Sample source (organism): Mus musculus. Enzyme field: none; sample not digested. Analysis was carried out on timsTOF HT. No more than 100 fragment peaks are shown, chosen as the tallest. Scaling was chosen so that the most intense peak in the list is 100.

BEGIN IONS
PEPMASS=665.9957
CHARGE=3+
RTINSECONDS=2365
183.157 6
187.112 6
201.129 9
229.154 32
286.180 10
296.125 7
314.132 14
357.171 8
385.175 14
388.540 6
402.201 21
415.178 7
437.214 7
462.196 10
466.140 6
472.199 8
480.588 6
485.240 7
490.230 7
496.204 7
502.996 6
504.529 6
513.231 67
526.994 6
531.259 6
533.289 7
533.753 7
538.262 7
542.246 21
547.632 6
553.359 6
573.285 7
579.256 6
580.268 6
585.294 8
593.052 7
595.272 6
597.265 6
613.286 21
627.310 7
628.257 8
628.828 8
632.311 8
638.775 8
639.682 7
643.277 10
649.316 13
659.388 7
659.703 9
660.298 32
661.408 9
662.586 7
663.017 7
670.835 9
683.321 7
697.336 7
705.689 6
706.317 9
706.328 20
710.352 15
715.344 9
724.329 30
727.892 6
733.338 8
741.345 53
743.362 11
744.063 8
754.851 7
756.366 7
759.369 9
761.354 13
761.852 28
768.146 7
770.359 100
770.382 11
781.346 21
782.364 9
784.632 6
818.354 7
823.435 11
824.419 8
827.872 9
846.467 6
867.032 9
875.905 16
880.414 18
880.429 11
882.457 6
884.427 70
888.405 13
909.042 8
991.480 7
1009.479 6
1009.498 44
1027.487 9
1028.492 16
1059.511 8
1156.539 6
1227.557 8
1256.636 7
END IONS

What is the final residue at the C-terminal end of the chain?
L/I (leucine or isoleucine).

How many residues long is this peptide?
Number of residues: 19.

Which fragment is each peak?
229.154 = y2+ +PI, 286.180 = y3+ +G, 573.285 = y6+ +TDA, 710.352 = y7+ +H, 823.435 = y8+ +I, 1009.498 = y10+ +DA, 542.246 = b5+, 613.286 = b6+ +A, 741.345 = b7+ +Q, 888.405 = b8+ +F, 884.427 = b17++, 991.480 = y10-H2O+, 595.272 = b6-H2O+, 724.329 = b7-NH3+, 1156.539 = b11-NH3+, 875.905 = b17-NH3++, 585.294 = a6+, 385.175 = int. PTDA, 437.214 = int. DAIH, 490.230 = int. QFVD, 513.231 = int. PTDAQ, 660.298 = int. PTDAQF

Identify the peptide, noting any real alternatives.
LDPTDAQFVDAIHTDAGPI
Certainty: near certain, 99%